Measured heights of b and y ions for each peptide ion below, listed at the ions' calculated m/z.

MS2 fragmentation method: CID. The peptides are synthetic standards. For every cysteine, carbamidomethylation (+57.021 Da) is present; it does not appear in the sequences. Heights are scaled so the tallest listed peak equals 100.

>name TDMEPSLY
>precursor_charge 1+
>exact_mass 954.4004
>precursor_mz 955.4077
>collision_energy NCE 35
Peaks
(295.165 3) y_2
(477.165 4) b_4
(479.250 79) y_4
(574.218 3) b_5
(608.293 4) y_5
(661.250 5) b_6
(739.333 5) y_6
(774.334 100) b_7

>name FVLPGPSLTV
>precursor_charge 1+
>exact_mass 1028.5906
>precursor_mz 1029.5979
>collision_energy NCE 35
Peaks
(516.303 3) y_5
(670.377 100) y_7
(698.387 2) b_7
(783.461 30) y_8
(811.471 13) b_8
(912.519 11) b_9

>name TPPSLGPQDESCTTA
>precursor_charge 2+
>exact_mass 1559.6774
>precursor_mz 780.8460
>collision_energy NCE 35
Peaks
(292.150 14) y_3
(296.160 3) b_3
(383.193 32) b_4
(452.181 20) y_4
(496.277 100) b_5
(539.213 42) y_5
(553.298 42) b_6
(650.351 12) b_7
(668.256 21) y_6
(893.436 18) b_9
(911.341 2) y_8
(1008.394 33) y_9
(1022.479 70) b_10
(1065.415 97) y_10
(1109.511 30) b_11
(1178.499 36) y_11
(1265.531 3) y_12
(1269.542 29) b_12
(1370.589 38) b_13

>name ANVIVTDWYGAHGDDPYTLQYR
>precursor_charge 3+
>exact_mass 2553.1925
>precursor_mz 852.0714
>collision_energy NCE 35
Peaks
(285.156 9) b_3
(338.182 2) y_2
(398.240 11) b_4
(422.222 1) y_6^2+
(466.241 2) y_3
(470.748 8) y_7^2+
(497.308 9) b_5
(579.325 3) y_4
(585.775 2) y_9^2+
(598.356 6) b_6
(614.286 1) y_10^2+
(664.325 3) b_12^2+
(680.373 6) y_5
(682.815 4) y_11^2+
(692.836 2) b_13^2+
(713.383 7) b_7
(718.334 5) y_12^2+
(746.844 20) y_13^2+
(750.349 4) b_14^2+
(807.863 7) b_15^2+
(828.376 12) y_14^2+
(843.436 36) y_6
(899.462 4) b_8
(921.416 17) y_15^2+
(937.921 1) b_17^2+
(940.489 11) y_7
(978.929 21) y_16^2+
(988.445 3) b_18^2+
(1029.453 73) y_17^2+
(1044.987 4) b_19^2+
(1055.516 3) y_8
(1062.526 6) b_9
(1078.987 100) y_18^2+
(1109.016 1) b_20^2+
(1119.547 4) b_10
(1135.529 81) y_19^2+
(1170.543 1) y_9
(1185.063 26) y_20^2+
(1190.584 5) b_11
(1227.564 2) y_10
(1384.664 1) b_13

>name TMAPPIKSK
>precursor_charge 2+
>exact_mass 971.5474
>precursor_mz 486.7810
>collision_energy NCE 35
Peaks
(147.113 4) y_1
(233.095 58) b_2
(234.145 8) y_2
(286.692 3) y_5^2+
(304.133 25) b_3
(335.218 21) y_6^2+
(362.240 5) y_3
(370.737 36) y_7^2+
(401.185 4) b_4
(413.728 4) b_8^2+
(436.257 10) y_8^2+
(475.324 9) y_4
(572.377 19) y_5
(611.322 2) b_6
(669.429 100) y_6
(739.417 2) b_7
(740.466 73) y_7
(826.449 12) b_8

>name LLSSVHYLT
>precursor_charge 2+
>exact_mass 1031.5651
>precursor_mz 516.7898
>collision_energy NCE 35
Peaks
(227.175 24) b_2
(233.150 1) y_2
(314.207 4) b_3
(396.213 2) y_3
(400.719 3) b_7^2+
(401.239 2) b_4
(403.706 2) y_7^2+
(457.261 43) b_8^2+
(460.248 5) y_8^2+
(500.308 4) b_5
(533.272 4) y_4
(632.340 3) y_5
(637.367 5) b_6
(719.372 8) y_6
(800.430 10) b_7
(806.404 100) y_7
(913.514 41) b_8
(919.488 4) y_8